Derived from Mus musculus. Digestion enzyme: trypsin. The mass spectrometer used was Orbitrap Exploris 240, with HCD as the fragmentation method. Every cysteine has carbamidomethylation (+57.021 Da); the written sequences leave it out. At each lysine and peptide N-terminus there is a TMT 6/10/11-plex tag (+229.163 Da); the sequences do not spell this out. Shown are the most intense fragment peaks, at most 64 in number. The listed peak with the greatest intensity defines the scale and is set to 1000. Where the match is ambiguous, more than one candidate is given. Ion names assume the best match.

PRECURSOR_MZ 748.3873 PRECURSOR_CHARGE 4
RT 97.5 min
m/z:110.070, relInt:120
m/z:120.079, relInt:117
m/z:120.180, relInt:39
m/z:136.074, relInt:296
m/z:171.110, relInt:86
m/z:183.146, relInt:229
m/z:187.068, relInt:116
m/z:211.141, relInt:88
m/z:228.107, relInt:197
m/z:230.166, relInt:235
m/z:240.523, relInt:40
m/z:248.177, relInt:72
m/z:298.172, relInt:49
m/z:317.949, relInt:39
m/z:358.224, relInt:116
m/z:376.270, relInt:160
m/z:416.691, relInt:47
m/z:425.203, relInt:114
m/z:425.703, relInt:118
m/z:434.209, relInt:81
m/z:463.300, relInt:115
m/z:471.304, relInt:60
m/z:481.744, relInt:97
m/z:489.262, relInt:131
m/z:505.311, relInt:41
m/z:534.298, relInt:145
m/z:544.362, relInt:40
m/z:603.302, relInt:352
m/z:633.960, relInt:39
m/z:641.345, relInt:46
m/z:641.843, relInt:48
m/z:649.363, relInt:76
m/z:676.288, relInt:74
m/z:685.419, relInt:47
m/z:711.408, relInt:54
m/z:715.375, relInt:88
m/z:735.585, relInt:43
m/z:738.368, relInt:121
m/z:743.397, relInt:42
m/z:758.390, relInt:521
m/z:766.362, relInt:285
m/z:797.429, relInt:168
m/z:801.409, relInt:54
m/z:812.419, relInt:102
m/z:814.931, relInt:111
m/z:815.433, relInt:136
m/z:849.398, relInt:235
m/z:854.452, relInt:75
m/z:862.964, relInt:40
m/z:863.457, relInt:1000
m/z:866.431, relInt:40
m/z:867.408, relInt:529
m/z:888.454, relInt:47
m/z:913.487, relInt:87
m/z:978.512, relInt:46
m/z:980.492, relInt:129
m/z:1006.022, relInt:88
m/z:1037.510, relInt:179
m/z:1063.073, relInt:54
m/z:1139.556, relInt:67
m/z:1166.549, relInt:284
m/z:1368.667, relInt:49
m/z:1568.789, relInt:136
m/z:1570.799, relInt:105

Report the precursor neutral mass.
(m/z − 1.00728) × 4 = 2989.520 Da.

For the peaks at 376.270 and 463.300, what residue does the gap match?
The distance between the peaks is 87.030, which fits the residue mass of serine (S), 87.032.

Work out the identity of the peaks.
376.270: y1
463.300: y2
649.363: y4
812.419: y5
534.298: y7++
641.345: y9++
758.390: y11++
814.931: y12++
863.457: y13++
1006.022: y16++
358.224: b1
489.262: b2
603.302: b3
766.362: b4
867.408: b5
980.492: b6
1037.510: b7
1166.549: b8
854.452: y13-H2O++
849.398: b5-H2O
738.368: a4
171.110: internal IG
183.146: internal PI-CO
187.068: internal GE
211.141: internal PI
298.172: internal PIS
120.079: imm F
136.074: imm Y
230.166: tag ion
641.843: y9++ 13C
815.433: y12++ 13C

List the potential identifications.
1. QMNYTIGEVPISFVDRVYGESK (99%)

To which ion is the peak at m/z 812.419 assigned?
The peak at m/z 812.419 is y5: the last 5 residues (YGESK), charge 1+.

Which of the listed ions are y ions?
y1, y2, y4, y5, y7, y9, y11, y12, y13 and y16.